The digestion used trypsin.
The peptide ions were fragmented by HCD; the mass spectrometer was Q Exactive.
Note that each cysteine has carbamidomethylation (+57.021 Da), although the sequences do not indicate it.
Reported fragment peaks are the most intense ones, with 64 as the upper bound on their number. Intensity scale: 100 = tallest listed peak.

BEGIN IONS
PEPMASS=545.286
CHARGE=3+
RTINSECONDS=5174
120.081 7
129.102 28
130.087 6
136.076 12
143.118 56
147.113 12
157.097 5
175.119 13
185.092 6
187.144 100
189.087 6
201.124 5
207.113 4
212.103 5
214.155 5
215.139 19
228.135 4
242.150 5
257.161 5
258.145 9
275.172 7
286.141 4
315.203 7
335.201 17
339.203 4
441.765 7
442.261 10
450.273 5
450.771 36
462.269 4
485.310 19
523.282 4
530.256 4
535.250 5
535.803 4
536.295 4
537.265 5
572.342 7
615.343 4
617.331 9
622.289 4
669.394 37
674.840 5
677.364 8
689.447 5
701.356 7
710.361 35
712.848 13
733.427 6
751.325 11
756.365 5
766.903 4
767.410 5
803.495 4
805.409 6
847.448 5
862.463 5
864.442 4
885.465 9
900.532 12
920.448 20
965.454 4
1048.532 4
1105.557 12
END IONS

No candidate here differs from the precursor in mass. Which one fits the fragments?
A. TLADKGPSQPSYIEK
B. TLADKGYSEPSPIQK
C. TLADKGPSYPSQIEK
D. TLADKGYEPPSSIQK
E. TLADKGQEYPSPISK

Option B: TLADKGYSEPSPIQK.

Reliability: high
Fragment annotation:
y1-H2O 129.102
y1-NH3 130.087
imm(Y) 136.076
y1 147.113
internal PS-CO 157.097
internal PS 185.092
a2 187.144
internal IQ-CO 214.155
b2 215.139
internal IQ 242.150
y2-H2O 257.161
y2-NH3 258.145
y2 275.172
y6++ 335.201
internal PIQ 339.203
y4 485.310
y5 572.342
y11++ 617.331
y6 669.394
y12++ 674.840
y13-H2O++ 701.356
y13++ 710.361
y14++ 766.903
y14++ isotope 767.410
y8 885.465
b9 965.454
y9 1048.532
y10 1105.557